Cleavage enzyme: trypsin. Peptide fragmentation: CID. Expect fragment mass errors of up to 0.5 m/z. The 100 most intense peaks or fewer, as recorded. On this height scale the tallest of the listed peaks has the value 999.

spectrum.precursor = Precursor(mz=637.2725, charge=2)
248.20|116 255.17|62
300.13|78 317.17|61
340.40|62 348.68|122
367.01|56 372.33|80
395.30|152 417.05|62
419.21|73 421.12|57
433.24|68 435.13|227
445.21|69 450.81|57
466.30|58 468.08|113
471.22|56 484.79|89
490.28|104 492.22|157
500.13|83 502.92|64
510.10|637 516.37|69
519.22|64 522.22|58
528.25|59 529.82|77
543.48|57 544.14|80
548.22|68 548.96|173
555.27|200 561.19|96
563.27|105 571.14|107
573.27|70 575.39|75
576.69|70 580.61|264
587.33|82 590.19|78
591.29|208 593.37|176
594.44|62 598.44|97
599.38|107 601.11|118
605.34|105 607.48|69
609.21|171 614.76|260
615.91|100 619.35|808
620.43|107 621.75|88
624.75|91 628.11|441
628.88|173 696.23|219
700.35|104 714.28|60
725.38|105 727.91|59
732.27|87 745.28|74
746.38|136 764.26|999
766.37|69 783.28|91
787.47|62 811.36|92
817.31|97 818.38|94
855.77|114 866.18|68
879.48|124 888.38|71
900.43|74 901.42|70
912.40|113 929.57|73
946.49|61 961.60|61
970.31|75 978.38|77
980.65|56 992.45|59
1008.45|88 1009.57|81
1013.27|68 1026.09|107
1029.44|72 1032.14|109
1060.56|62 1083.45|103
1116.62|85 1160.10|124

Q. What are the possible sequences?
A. IVSYDWDFGDG
Certainty: secure

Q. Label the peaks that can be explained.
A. y3 = 248.20, b3 = 300.13, y4 = 395.30, a4 = 435.13, b4-H2O = 445.21, y5 = 510.10, precursor-H2O++ = 628.11, y6 = 696.23, b6-H2O = 746.38, b6 = 764.26, y7 = 811.36, b7 = 879.48, b8-H2O = 1008.45, b9 = 1083.45

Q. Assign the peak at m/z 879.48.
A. The ion at m/z 879.48 is b7, corresponding to the first 7 residues (IVSYDWD), charge 1+.